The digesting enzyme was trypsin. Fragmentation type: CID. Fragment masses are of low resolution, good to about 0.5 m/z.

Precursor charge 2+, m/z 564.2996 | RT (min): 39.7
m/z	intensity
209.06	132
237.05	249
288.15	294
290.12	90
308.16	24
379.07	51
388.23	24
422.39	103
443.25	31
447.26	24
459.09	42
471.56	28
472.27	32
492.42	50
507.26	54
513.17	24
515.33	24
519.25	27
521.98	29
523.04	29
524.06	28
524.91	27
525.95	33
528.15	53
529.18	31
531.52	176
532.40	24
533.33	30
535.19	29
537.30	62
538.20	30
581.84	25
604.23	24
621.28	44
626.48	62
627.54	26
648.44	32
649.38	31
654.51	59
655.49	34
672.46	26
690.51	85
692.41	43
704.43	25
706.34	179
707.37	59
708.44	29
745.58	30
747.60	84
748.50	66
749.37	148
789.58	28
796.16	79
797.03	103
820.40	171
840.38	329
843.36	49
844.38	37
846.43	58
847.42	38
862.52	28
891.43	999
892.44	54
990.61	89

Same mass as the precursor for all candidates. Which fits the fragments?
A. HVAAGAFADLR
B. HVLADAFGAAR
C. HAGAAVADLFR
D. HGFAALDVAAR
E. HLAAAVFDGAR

HVAAGAFADLR, labeled A.

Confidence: near certain, 99%
Annotation:
- a2, 209.06
- b2, 237.05
- y2, 288.15
- b3-H2O, 290.12
- b3, 308.16
- b6, 507.26
- y5, 621.28
- y6, 692.41
- y7, 749.37
- y8, 820.40
- b9, 840.38
- y9, 891.43
- y9 13C, 892.44
- y10, 990.61